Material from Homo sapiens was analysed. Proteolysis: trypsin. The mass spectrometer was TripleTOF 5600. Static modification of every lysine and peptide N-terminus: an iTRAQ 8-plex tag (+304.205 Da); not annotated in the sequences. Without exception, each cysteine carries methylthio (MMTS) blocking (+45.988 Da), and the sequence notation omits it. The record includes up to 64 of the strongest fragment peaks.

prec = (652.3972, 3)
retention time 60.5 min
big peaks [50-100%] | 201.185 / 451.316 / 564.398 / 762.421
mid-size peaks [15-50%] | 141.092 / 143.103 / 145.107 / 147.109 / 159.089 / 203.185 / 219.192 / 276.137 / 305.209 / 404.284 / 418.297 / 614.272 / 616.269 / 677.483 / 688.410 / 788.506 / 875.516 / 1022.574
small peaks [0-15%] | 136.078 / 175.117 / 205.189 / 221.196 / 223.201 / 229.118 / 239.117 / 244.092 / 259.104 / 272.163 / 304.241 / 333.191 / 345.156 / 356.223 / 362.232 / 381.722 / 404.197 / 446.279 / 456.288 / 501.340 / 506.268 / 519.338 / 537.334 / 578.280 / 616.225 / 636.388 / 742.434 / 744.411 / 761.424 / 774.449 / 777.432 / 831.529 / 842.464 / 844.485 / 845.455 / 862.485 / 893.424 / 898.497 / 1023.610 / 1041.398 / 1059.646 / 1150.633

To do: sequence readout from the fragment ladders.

Precursor record: m/z 652.3972 | charge 3+ | neutral mass 1954.170 Da.

Series: y; read from: C-terminus; start: water plus a proton (19.018):
y1 451.316: +432.298 = K(+304.21)
y2 564.398: +113.082 = L/I
y3 677.483: +113.085 = L/I
Whole peptide (MH+) minus the last y ion: 1277.69 = residues left unassigned

b series (read from the N-terminus; start 1.007, a proton):
b1 418.297: +417.290 = L/I with the terminal +304.21
b2 519.338: +101.041 = T
b4 762.421: +243.083 = a gap, perhaps D + Q, or E + N, or G + W
b5 875.516: +113.095 = L/I
b6 1022.574: +147.058 = F
b7 1150.633: +128.059 = Q

b 1150.633 plus y 677.483 differs from the neutral mass plus two protons by 128.07 = Q

What the steps support is LT<gap 243.083>LFQQLLK; they leave the rest open. Leu and Ile weigh the same, so both are written L.

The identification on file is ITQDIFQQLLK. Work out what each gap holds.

243.083 = QD (calculated 243.086)
The whole peptide comes to 1954.171 Da, against 1954.170 measured.

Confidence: 99%
What each peak is:
mz,ion
451.316,y_1
564.398,y_2
677.483,y_3
418.297,b_1
519.338,b_2
762.421,b_4
875.516,b_5
1022.574,b_6
1150.633,b_7
788.506,y_4-NH3
501.340,b_2-H2O
744.411,b_4-H2O
305.209,cleaved tag